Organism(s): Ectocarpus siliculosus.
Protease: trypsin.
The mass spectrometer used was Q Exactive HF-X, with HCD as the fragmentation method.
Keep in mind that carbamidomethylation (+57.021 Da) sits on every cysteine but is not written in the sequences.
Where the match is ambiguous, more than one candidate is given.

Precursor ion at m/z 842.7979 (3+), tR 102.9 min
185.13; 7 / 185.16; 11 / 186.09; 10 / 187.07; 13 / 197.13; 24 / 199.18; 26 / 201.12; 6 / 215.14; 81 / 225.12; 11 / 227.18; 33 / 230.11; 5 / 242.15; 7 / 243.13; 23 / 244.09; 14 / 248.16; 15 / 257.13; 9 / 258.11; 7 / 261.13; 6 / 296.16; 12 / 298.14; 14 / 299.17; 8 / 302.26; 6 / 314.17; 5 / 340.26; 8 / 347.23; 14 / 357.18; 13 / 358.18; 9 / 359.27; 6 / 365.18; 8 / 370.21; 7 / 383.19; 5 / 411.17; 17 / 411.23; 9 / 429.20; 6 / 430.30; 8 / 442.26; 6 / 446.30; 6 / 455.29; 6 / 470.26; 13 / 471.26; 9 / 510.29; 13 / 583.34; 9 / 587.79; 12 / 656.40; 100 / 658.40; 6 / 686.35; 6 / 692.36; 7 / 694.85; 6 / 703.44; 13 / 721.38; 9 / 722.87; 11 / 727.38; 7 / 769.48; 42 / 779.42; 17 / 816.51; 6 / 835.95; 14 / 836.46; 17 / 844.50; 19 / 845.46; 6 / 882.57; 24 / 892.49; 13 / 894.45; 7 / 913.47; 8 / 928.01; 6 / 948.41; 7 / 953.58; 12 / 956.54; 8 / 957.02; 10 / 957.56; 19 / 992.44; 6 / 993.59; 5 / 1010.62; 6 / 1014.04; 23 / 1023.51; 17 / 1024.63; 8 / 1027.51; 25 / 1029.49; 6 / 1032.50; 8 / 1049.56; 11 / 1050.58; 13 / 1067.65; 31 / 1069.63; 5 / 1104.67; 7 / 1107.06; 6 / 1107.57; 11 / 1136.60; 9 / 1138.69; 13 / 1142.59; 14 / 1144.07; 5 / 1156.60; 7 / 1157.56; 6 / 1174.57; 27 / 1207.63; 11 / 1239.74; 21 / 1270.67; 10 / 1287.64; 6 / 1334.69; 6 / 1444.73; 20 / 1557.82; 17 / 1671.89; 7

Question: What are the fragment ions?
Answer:
359.27: y(3) +LVK
430.30: y(4) +A
656.40: y(6) +PE
769.48: y(7) +I
882.57: y(8) +L
1010.62: y(9) +Q
1067.65: y(10) +G
1138.69: y(11) +A
1239.74: y(12) +T
227.18: b(2) +IL
340.26: b(3) +L
455.29: b(4) +D
583.34: b(5) +Q
913.47: b(9)
1027.51: b(10) +N
1174.57: b(11) +F
1287.64: b(12) +L
993.59: y(9)-NH3
1157.56: b(11)-NH3
199.18: a(2)
230.11: internal TAG
257.13: internal AGQ
296.16: internal EAL-H2O
298.14: internal PEA
299.17: internal GQL
314.17: internal EAL
357.18: internal LDQ
358.18: internal TAGQ
370.21: internal AGQL
470.26: internal LLDQ
510.29: internal PEALV

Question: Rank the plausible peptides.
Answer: ILLDQGSADNFLTAGQLIPEALVK - very high, 99%

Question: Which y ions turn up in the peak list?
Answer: y3, y4, y6, y7, y8, y9, y10, y11 and y12.

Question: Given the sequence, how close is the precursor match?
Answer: A theoretical m/z of 842.7986 puts the error at -0.9 ppm.